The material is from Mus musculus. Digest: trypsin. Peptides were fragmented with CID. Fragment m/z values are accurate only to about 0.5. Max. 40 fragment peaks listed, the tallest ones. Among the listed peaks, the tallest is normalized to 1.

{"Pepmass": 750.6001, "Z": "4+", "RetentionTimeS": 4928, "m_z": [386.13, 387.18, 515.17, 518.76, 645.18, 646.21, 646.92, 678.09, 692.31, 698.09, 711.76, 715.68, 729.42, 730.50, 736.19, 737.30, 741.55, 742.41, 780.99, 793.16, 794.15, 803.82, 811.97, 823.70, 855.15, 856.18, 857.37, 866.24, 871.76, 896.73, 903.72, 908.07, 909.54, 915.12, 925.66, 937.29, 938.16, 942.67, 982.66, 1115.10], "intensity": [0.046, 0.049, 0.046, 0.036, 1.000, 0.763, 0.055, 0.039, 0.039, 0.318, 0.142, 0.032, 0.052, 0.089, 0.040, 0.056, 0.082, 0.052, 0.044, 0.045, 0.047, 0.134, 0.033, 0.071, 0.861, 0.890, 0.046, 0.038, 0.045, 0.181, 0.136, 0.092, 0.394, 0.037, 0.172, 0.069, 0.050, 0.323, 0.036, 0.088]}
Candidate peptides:
1. (tmt)-EYWDYEAHVPSWGNQDDYQLVR (confidence 99%)
Modifications: a TMT 6/10/11-plex tag on the N-terminus
Chemical formula: C134[13C]4H188N33[15N]O42
Calculated mass: 2998.3725 Da
Error: -0.4 ppm
Matched intensity: 20%
Bonds covered: 11 of 21
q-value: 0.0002
From protein: Casein kinase II subunit alpha' (Csnk2a2, O54833)
Protein's organism: Mus musculus
Neutral mass: 2998.371 Da
Residues whose order the peaks leave open: E1-E6, A7-V9, P10-S11, L20-R22
Peak assignments:
387.18 y3 +LVR
515.17 y4 +Q
678.09 y5 +Y
793.16 y6 +D
908.07 y7 +D
518.76 y8^2 +Q
942.67 y16^2
1115.10 b6
711.76 b9^2 +AHV
803.82 b11^2 +PS
896.73 b12^2 +W
925.66 b13^2 +G